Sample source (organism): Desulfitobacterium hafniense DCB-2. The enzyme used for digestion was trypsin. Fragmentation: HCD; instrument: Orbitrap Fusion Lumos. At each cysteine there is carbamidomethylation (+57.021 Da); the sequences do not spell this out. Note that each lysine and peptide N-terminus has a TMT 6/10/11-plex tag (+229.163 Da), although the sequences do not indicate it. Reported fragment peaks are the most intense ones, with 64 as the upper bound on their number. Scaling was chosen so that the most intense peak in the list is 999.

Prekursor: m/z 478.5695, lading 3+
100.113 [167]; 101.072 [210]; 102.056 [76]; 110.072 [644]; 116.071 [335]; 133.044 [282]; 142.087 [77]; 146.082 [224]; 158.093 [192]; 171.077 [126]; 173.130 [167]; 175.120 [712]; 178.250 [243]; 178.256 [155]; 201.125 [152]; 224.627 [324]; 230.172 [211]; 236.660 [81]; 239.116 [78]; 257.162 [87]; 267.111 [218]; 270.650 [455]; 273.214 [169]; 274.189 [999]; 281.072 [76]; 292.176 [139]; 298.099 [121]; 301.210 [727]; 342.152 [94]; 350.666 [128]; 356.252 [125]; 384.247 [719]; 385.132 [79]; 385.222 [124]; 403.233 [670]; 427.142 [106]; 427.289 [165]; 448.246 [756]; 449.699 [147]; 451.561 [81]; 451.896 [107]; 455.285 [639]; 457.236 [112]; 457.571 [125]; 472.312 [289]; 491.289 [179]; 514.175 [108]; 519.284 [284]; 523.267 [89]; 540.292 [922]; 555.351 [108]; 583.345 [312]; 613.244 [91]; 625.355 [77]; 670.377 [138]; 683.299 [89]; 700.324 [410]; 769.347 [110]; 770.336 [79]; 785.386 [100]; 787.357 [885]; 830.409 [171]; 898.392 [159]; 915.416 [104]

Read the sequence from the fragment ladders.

In neutral form, the 3+ precursor at m/z 478.5695 has a mass of 1432.687 Da.

Here is the y series, read from the C-terminus and starting from water plus a proton (19.018):
y1 175.120: +156.102 = R
y2 274.189: +99.069 = V
y3 403.233: +129.044 = E
y4 540.292: +137.059 = H
y5 700.324: +160.032 = C(+57.02)
y6 787.357: +87.033 = S
y7 915.416: +128.059 = Q
End of the y ladder to MH+: 518.28 = a gap, left open

With a proton (1.007) as the starting point, the b ladder from the N-terminus reads:
b1 301.210: +300.203 = A with the terminal +229.16
b2 448.246: +147.036 = M(+15.99)
b3 519.284: +71.038 = A

Peptide match AM(ox)AQSCHEVR; calc. mass 1432.675 Da.

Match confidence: confident
Peak assignments: 274.189: y2, 540.292: y4, 787.357: y6, 448.246: b2, 301.210: b1, 384.247: b2-64, 175.120: y1, 403.233: y3, 110.072: imm(H), 455.285: b3-64, 270.650: y4^2+, 700.324: y5, 583.345: b4-64, 519.284: b3, 133.044: imm(C(cam)), 267.111: int. HE, 230.172: cleaved tag, 101.072: imm(Q), 158.093: y1-17, 491.289: a3, 830.409: b6-64, 273.214: a1, 898.392: y7-17, 449.699: y7-17^2+, 670.377: b5-64, 350.666: y5^2+, 457.571: p-64^3+ 13C, 385.222: y3-18, 298.099: int. CH, 457.236: p-64^3+, 769.347: y6-18, 514.175: int. SCHE, 427.142: int. CHE, 915.416: y7, 342.152: y5-17^2+, 683.299: y5-17, 523.267: y4-17, 257.162: y2-17, 385.132: int. SCH, 770.336: y6-17, 239.116: int. HE-28, 102.056: imm(E)